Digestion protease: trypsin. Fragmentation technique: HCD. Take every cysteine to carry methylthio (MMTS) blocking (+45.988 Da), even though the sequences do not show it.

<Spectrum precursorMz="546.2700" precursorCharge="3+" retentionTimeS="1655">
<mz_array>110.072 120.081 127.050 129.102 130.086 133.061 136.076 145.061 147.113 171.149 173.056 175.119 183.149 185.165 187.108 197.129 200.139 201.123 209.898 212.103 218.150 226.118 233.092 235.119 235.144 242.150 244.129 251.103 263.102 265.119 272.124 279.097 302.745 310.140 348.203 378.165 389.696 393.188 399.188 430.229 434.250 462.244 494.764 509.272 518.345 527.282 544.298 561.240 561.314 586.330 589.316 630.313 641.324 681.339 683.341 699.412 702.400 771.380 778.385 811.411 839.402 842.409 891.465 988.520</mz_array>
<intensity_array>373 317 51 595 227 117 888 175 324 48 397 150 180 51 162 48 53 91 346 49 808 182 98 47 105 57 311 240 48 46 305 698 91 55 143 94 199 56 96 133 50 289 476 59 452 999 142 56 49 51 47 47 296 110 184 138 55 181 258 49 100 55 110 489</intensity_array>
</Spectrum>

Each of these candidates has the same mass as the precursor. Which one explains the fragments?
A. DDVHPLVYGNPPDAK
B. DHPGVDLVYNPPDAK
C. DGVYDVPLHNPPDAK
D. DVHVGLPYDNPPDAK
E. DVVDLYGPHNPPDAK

Select C (DGVYDVPLHNPPDAK).

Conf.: 0.99
Peak annotations: y_1 (147.113), y_2 (218.150), y_4 (430.229), y_5 (527.282), y_6 (641.324), y_7 (778.385), y_7++ (389.696), y_8 (891.465), y_9 (988.520), y_9++ (494.764), y_10++ (544.298), y_12++ (683.341), b_2 (173.056), b_3 (272.124), y_1-H2O (129.102), y_1-NH3 (130.086), y_2-H2O (200.139), y_2-NH3 (201.123), y_5-H2O (509.272), a_2 (145.061), a_3 (244.129), VP internal (197.129), NP internal (212.103), YD-CO internal (251.103), YD internal (279.097), PPD internal (310.140), PLH internal (348.203), VYD internal (378.165), PLHN internal (462.244), Imm-H (110.072), Imm-Y (136.076)